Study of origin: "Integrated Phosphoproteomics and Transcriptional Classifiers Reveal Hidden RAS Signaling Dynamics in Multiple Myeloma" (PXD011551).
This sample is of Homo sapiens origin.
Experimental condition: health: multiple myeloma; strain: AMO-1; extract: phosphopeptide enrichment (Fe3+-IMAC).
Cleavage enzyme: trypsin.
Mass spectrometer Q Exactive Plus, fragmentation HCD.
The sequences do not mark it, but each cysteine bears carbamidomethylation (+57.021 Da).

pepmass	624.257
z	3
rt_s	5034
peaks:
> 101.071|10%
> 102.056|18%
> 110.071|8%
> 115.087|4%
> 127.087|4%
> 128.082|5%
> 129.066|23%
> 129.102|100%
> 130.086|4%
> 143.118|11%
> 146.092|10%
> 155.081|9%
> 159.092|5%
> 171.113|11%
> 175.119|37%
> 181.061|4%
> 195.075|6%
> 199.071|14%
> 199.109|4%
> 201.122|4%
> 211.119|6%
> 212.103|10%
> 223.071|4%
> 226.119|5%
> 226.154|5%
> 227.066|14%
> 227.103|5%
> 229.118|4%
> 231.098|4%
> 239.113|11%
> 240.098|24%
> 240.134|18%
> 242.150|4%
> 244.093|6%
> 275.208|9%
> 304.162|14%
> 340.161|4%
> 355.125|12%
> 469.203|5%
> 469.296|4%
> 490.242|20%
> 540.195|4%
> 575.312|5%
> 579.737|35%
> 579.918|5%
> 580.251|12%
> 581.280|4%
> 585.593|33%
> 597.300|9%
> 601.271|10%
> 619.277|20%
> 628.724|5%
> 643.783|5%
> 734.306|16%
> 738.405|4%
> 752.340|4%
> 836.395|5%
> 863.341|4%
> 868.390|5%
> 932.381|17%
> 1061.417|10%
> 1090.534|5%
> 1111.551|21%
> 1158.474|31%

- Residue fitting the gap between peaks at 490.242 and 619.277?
  The step is 129.035; glutamate (E) has residue mass 129.043 and matches it.

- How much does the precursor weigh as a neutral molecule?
  Multiplying (m/z − 1.00728) by 3 gives a neutral mass of 1869.749 Da.

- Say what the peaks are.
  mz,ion
101.07,a1+
102.06,imm. E
159.09,imm. W
175.12,y1+
239.11,b2-H2O+
240.10,b2-NH3+
304.16,y2+
340.16,b3-H2O+
469.20,b4-H2O+
490.24,y3+
579.74,y9-H3PO4++
597.30,b5-H2O+
601.27,y4-H2O+
619.28,y4+
628.72,y9++
643.78,y10-H3PO4++
734.31,y5+
863.34,y6+
932.38,y7-H3PO4+
1061.42,y8-H3PO4+
1158.47,y9-H3PO4+

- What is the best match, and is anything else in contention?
    QQTEKPES[+79.9663]EDEWER (prob. 0.99)

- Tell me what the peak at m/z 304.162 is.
  m/z 304.162 = y2+; the last 2 residues (ER), charge 1+.

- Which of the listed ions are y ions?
  y1, y2, y3, y4, y5, y6 and y9.

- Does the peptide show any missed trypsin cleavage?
  No.

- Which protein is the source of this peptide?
  Pre-mRNA-splicing factor ATP-dependent RNA helicase DHX16 (DHX16, O60231), residues 153 to 166.